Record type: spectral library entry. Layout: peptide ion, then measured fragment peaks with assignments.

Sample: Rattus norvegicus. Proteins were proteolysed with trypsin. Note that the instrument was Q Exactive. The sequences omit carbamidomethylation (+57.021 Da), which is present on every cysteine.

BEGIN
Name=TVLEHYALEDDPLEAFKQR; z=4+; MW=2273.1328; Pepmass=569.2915
159.0940 ... 34
171.1130 ... 11
173.1290 ... 100 "a2"
175.1190 ... 10 "y1"
183.1490 ... 11
185.1640 ... 10
187.1080 ... 14
196.1450 ... 7
197.1280 ... 6
201.1240 ... 17 "b2"
211.1440 ... 9
213.1590 ... 7
214.1550 ... 6
215.1390 ... 16
235.1080 ... 7
243.1320 ... 11
244.1640 ... 8
258.1080 ... 20
267.1090 ... 5
301.1290 ... 6
303.1780 ... 7 "y2"
340.1880 ... 5 "int(PLE)"
377.1810 ... 5
431.2760 ... 6 "y3"
470.2620 ... 5
476.2710 ... 9
526.3060 ... 5
543.2590 ... 11 "int(LEHY)"
578.3430 ... 15 "y4"
605.3140 ... 11
614.2940 ... 17
649.3770 ... 47 "y5"
692.3450 ... 6
696.3770 ... 5
724.3840 ... 15
727.3760 ... 8
752.3800 ... 34
759.3810 ... 16
760.4120 ... 9 "y6-H2O"
778.4200 ... 58 "y6"
782.3950 ... 21
814.4040 ... 8 "b7"
825.4300 ... 31
844.3490 ... 11
848.4180 ... 5
853.4280 ... 70
891.5100 ... 16 "y7"
895.4800 ... 28
938.5150 ... 16
966.5160 ... 18
971.4780 ... 5
988.5550 ... 35 "y8"
1051.5970 ... 7
1086.4750 ... 25
1150.6620 ... 6
1218.6140 ... 6 "y10"
1460.7390 ... 12 "y12"
1482.3350 ... 66
1531.7610 ... 12 "y13"
1654.8890 ... 9
1677.4160 ... 13
1680.4220 ... 6
1827.4250 ... 7
1831.8950 ... 13 "y15"
END
Reliability: very strong

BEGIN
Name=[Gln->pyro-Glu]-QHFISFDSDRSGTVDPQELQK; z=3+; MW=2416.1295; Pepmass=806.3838
169.0960 ... 2
176.0820 ... 4
202.0820 ... 9
207.1120 ... 4
221.1030 ... 36 "a2"
226.1180 ... 7 "int(PQ)"
233.1640 ... 2
240.1340 ... 5
242.1500 ... 3 "int(LQ)"
249.0980 ... 95 "b2"
257.1610 ... 5 "y2-H2O"
258.1450 ... 12 "y2-NH3"
275.1700 ... 9 "y2"
349.1500 ... 8
355.1610 ... 9 "int(PQE)"
368.1720 ... 10 "a3"
388.2570 ... 7 "y3"
396.1660 ... 79 "b3"
468.2470 ... 5 "int(PQEL)"
481.2550 ... 18 "a4"
501.2450 ... 3
509.2480 ... 14 "b4"
517.2980 ... 5 "y4"
578.2780 ... 8 "b5-H2O"
596.2860 ... 9 "b5"
662.7930 ... 5
694.7890 ... 20
725.3820 ... 4 "y6-NH3"
731.3250 ... 4 "b13^2+"
741.3800 ... 3
742.4080 ... 62 "y6"
818.3620 ... 9
837.8970 ... 2 "y15^2+"
857.4410 ... 3 "y7"
861.4590 ... 4
896.4460 ... 2
919.5070 ... 3
1003.4990 ... 2
1031.4969 ... 3
1040.5250 ... 7 "y9-NH3"
1059.5179 ... 4
1077.0160 ... 3
1080.4500 ... 10
1088.0370 ... 2
1140.5990 ... 2
1145.1260 ... 2
1167.4871 ... 44
1208.6219 ... 2
1280.5710 ... 19
1361.6910 ... 4
1388.5610 ... 3
1427.6440 ... 19
1521.6320 ... 8
1634.7209 ... 7
1675.7450 ... 32 "b15"
1821.8870 ... 20 "y16"
1890.8770 ... 6 "y17-H2O"
1908.8910 ... 74 "y17"
2021.9630 ... 31 "y18"
2067.5840 ... 20
2094.6531 ... 18
2169.0291 ... 24 "y19"
2339.1440 ... 11
2417.2549 ... 100
END
Reliability: very strong